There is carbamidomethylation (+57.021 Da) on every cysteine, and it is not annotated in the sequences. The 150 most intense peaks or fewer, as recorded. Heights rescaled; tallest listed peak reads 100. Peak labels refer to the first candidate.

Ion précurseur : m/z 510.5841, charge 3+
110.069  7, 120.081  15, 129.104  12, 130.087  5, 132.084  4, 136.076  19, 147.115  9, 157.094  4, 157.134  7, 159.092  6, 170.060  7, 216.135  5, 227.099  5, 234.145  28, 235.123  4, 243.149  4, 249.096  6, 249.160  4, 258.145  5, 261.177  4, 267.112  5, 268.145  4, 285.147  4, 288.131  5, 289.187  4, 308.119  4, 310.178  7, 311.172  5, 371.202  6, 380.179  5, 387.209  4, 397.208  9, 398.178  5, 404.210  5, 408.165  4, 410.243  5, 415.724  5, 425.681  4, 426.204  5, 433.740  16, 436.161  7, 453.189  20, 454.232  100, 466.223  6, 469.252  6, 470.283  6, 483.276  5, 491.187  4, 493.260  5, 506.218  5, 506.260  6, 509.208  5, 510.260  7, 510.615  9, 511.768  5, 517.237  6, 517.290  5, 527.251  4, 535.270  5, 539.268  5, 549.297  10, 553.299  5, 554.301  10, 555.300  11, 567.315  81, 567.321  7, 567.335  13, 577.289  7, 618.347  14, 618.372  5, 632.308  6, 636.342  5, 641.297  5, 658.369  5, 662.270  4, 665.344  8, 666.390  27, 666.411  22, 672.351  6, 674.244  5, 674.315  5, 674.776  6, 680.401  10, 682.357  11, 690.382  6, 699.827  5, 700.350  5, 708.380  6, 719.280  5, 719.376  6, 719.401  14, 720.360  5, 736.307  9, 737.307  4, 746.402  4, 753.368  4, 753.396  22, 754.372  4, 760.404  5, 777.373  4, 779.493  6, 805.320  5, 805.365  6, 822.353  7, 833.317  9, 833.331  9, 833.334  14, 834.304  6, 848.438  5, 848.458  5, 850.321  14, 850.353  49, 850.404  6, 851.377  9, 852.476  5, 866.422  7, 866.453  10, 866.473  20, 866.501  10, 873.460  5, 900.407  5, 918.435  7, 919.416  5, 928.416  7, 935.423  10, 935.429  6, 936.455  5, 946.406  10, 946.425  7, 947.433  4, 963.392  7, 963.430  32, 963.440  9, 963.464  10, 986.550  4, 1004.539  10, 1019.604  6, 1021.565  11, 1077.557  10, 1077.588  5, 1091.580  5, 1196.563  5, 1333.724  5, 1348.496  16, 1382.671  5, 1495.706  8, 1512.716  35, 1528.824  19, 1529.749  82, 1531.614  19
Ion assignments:
147.12  y1
234.15  y2
397.21  y3
454.23  y4
567.32  y5
680.40  y6
1077.56  y10
453.19  b3
227.10  b3++
736.31  b6
850.35  b7
425.68  b7++
963.43  b8
129.10  y1-H2O
130.09  y1-NH3
216.14  y2-H2O
380.18  y3-NH3
549.30  y5-H2O
833.32  b7-NH3
946.41  b8-NH3
288.13  a2
822.35  a7
1529.75  prec
110.07  immonium H
136.08  immonium Y
159.09  immonium W
737.31  b6 isotope
ID: WEHPEGNILGYSK (0.99)
Modified residues: none | Calculated mass: 1528.7310 Da | Mass error: -0.4 ppm | Backbone bonds with an ion: 8 of 12 | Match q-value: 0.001 | Observed mass: 1528.730 Da

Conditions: This sample is of Schistosoma haematobium origin. Sample conditions: strain: Egyptian strain. The protease here was trypsin. The spectra were recorded on TripleTOF 5600.